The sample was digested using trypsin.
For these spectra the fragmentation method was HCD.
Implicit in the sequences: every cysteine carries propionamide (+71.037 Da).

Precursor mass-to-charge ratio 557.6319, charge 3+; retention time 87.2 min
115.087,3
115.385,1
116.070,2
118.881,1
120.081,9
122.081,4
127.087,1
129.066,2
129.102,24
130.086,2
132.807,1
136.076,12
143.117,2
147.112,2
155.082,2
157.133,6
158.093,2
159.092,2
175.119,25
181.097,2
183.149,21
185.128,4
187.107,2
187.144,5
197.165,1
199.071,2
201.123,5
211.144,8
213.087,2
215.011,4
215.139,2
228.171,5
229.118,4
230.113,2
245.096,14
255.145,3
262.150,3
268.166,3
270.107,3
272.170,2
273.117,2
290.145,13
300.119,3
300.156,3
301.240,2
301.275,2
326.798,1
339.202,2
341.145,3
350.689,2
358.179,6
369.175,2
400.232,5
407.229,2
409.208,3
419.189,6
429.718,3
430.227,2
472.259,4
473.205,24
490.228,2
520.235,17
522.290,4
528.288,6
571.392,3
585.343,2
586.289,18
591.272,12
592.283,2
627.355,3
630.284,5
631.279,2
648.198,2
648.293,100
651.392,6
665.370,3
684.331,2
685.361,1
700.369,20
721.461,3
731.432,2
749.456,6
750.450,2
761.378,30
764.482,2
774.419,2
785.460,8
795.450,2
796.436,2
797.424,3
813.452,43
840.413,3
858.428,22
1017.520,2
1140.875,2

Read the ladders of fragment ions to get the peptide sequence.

Precursor neutral mass is 1669.874 Da (m/z 557.6319, charge state 3+).

y ladder (C-terminus first), start = water + proton (19.018):
y1 175.119: +156.101 = R
y2 290.145: +115.026 = D
y3 419.189: +129.044 = E
y4 520.235: +101.046 = T
y5 591.272: +71.037 = A
y6 648.293: +57.021 = G
y7 761.378: +113.085 = L/I
y8 858.428: +97.050 = P
MH+ minus the last y ion: 812.45 = unidentified residues

b ladder from the N-terminus, baseline proton = 1.007:
b2 228.171: +227.164 = perhaps K + V (order unknown)
b4 472.259: +244.088 = perhaps D + E, or M(+15.99) + P (order unknown)
b5 585.343: +113.084 = L/I
b6 700.369: +115.026 = D
b7 813.452: +113.083 = L/I

Reading, N- to C-terminus: [227.164 Da][244.088 Da]LDLPLGATEDR (unresolved stretches are given as masses). I and L are not distinguished.

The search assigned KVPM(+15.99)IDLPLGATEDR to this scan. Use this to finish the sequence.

KV accounts for the 227.164 gap (calc. 227.163).
PM(+15.99) accounts for the 244.088 gap (calc. 244.088).
Whole peptide: calculated 1669.871 Da, measured 1669.874.

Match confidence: 0.99
Peak labels:
175.119,y1
290.145,y2
419.189,y3
520.235,y4
591.272,y5
648.293,y6
761.378,y7
858.428,y8
429.718,y8^2
228.171,b2
472.259,b4
585.343,b5
700.369,b6
350.689,b6^2
813.452,b7
407.229,b7^2
158.093,y1-NH3
273.117,y2-NH3
630.284,y6-H2O
840.413,y8-H2O
211.144,b2-NH3
749.456,b7-CH4SO
785.460,a7
129.066,int GA
201.123,int ID-CO
229.118,int ID
230.113,int GAT
245.096,int PM(+15.99)
268.166,int PLG
339.202,int PLGA
358.179,int PM(+15.99)I
473.205,int PM(+15.99)ID
586.289,int PM(+15.99)IDL